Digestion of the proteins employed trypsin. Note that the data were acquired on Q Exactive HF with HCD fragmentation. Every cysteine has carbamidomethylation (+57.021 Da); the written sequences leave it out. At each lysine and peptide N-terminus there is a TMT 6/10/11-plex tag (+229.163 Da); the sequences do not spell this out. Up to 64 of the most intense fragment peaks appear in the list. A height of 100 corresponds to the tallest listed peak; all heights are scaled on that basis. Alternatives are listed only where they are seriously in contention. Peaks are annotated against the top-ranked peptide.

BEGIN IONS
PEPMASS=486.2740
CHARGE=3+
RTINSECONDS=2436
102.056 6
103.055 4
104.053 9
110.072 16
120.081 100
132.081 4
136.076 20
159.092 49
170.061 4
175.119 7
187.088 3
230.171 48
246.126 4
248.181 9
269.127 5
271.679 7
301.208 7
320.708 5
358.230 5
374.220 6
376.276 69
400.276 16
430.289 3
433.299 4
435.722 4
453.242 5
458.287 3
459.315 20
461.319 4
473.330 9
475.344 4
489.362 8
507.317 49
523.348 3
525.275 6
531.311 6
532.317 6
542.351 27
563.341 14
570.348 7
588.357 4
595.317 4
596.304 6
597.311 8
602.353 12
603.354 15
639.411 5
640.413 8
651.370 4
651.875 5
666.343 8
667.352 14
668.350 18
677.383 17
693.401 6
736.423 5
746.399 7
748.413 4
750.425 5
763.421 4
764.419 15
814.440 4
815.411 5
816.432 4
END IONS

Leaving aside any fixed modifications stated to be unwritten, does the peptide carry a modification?
None to report.

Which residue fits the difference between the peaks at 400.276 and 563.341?
Observed 163.065, residue mass 163.063, matched to tyrosine (Y).

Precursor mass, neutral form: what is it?
Mass (neutral) 1455.800 Da, computed as (m/z − 1.00728) × 3.

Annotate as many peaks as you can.
104.053 (Imm-M), 136.076 (Imm-Y), 159.092 (Imm-W), 230.171 (intact tag), 301.208 (b_1), 376.276 (y_1), 400.276 (b_2), 507.317 (y_2), 563.341 (b_3), 677.383 (b_4), 693.401 (y_3), 736.423 (a_5), 746.399 (b_5-H2O), 764.419 (b_5)

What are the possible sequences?
1) AVYNSWMK (99%)

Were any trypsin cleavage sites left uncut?
There are none.

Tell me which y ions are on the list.
y1, y2 and y3.

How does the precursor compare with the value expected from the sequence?
Error in ppm: +3.5 (calculated m/z 486.2723).

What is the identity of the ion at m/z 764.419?
The peak at m/z 764.419 is b_5: the first 5 residues (AVYNS), charge 1+.